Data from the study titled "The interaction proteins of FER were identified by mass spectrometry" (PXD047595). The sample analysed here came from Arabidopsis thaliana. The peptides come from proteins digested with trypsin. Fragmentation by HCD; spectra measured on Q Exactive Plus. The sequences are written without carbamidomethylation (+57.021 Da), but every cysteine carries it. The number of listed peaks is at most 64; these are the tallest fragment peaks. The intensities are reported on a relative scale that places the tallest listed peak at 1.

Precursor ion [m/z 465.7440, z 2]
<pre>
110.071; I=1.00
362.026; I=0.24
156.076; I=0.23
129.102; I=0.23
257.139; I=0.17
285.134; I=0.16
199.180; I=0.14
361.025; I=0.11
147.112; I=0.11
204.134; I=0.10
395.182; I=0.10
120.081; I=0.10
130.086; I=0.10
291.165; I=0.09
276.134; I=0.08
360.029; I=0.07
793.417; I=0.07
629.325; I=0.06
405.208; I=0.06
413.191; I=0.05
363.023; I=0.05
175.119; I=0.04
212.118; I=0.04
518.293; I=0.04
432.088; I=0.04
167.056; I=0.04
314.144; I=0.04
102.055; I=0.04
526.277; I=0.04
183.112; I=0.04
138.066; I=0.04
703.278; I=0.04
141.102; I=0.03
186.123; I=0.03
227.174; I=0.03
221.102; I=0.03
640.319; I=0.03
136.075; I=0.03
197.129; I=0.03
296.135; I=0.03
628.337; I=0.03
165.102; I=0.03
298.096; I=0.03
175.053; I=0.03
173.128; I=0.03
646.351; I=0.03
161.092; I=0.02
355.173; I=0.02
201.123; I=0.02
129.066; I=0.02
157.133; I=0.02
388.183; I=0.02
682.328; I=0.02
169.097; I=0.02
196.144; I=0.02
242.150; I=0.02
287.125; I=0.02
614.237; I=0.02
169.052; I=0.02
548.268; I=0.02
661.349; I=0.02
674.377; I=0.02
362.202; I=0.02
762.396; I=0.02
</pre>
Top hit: HFQLNSGK
Estimated probability: 99%
Modified residues: none; Molecular formula: C41H63N13O12; Precursor error: +1.6 ppm; Share of listed intensity explained: 60%; Bond coverage: 7 of 7; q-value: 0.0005; Neutral mass: 929.473 Da; Specificity: one end was not made by the enzyme
Peak identities: 110.071 -> imm. H, 120.081 -> imm. F, 129.102 -> y(1)-H2O, 130.086 -> y(1)-NH3, 147.112 -> y(1), 186.123 -> y(2)-H2O, 204.134 -> y(2), 242.150 -> internal-QL, 257.139 -> a(2), 276.134 -> internal-FQ, 285.134 -> b(2), 291.165 -> y(3), 355.173 -> b(6)-H2O++, 388.183 -> y(4)-NH3, 395.182 -> b(3)-H2O, 405.208 -> y(4), 413.191 -> b(3), 518.293 -> y(5), 526.277 -> b(4), 628.337 -> y(6)-H2O, 629.325 -> y(6)-NH3, 640.319 -> b(5), 646.351 -> y(6), 793.417 -> y(7)